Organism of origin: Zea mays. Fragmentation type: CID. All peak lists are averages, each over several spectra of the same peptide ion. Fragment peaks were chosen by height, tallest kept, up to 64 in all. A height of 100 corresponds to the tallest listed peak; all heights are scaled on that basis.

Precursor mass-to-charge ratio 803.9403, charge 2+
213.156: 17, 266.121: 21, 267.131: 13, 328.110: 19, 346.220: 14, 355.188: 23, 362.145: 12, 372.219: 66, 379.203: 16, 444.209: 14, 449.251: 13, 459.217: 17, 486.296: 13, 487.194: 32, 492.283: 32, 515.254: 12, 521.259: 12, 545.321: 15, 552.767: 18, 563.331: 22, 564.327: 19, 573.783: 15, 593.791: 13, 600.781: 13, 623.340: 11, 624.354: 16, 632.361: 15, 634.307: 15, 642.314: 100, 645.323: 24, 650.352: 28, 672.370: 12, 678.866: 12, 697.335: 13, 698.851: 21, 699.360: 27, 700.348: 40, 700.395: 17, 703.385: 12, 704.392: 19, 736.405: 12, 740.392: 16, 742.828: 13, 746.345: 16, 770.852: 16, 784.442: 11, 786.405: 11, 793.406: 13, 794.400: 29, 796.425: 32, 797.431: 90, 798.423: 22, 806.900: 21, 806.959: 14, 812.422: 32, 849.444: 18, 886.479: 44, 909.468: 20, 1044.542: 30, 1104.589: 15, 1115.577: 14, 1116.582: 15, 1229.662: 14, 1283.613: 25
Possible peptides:
* AGHLLASAQLC[+57.0215]LPQK, probability 0.99
Calculated monoisotopic mass: 1605.8661 Da
Intensity explained: 31%
Peak identities:
213.156: 17 [?], 266.121: 21 [b3], 267.131: 13 [?], 328.110: 19 [?], 346.220: 14 [?], 355.188: 23 [y3-NH3], 362.145: 12 [?], 372.219: 66 [y3], 379.203: 16 [b4], 444.209: 14 [?], 449.251: 13 [?], 459.217: 17 [?], 486.296: 13 [?], 487.194: 32 [?], 492.283: 32 [b5], 515.254: 12 [int QLC[+57.0215]L], 521.259: 12 [?], 545.321: 15 [b6-H2O], 552.767: 18 [b11-H2O^2], 563.331: 22 [b6], 564.327: 19 [?], 573.783: 15 [?], 593.791: 13 [?], 600.781: 13 [?], 623.340: 11 [?], 624.354: 16 [?], 632.361: 15 [b7-H2O], 634.307: 15 [?], 642.314: 100 [?], 645.323: 24 [y5], 650.352: 28 [b7], 672.370: 12 [?], 678.866: 12 [?], 697.335: 13 [?], 698.851: 21 [?], 699.360: 27 [?], 700.348: 40 [?], 700.395: 17 [?], 703.385: 12 [b8-H2O], 704.392: 19 [?], 736.405: 12 [?], 740.392: 16 [?], 742.828: 13 [?], 746.345: 16 [?], 770.852: 16 [?], 784.442: 11 [?], 786.405: 11 [?], 793.406: 13 [?], 794.400: 29 [?], 796.425: 32 [?], 797.431: 90 [?], 798.423: 22 [?], 806.900: 21 [?], 806.959: 14 [?], 812.422: 32 [?], 849.444: 18 [b9], 886.479: 44 [y7], 909.468: 20 [?], 1044.542: 30 [y9], 1104.589: 15 [?], 1115.577: 14 [y10], 1116.582: 15 [y10 iso1], 1229.662: 14 [?], 1283.613: 25 [?]